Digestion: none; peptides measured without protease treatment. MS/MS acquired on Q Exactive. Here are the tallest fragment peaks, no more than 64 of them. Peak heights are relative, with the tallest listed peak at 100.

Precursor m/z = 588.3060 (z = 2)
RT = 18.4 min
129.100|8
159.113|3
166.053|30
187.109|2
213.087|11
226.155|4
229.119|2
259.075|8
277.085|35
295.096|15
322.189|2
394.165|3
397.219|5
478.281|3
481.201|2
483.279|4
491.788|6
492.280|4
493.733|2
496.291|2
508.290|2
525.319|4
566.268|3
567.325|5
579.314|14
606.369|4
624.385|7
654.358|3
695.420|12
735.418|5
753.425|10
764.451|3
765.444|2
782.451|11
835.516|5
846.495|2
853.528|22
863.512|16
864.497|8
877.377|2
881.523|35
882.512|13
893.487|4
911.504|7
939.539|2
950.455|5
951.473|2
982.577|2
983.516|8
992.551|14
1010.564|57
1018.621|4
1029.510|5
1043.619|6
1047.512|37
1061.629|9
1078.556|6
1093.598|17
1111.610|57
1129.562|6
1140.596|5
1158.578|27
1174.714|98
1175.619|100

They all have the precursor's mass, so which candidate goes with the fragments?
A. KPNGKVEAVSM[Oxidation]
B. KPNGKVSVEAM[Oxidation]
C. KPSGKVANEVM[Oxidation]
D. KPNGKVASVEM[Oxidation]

D - KPNGKVASVEM[Oxidation].

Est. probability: 0.99
What each peak is:
159.113 internal SV-CO
166.053 y1
187.109 internal SV
226.155 b2
229.119 internal VE
277.085 y2-H2O
295.096 y2
322.189 b3-H2O
394.165 y3
397.219 b4
481.201 y4
496.291 internal PNGKV
508.290 b5-NH3
525.319 b5
567.325 internal PNGKVA
606.369 b6-H2O
624.385 b6
695.420 b7
782.451 b8
853.528 a9
863.512 b9-H2O
864.497 b9-NH3
881.523 b9
950.455 y9
983.516 y10-CH4SO
992.551 b10-H2O
1010.564 b10
1029.510 y10-H2O
1047.512 y10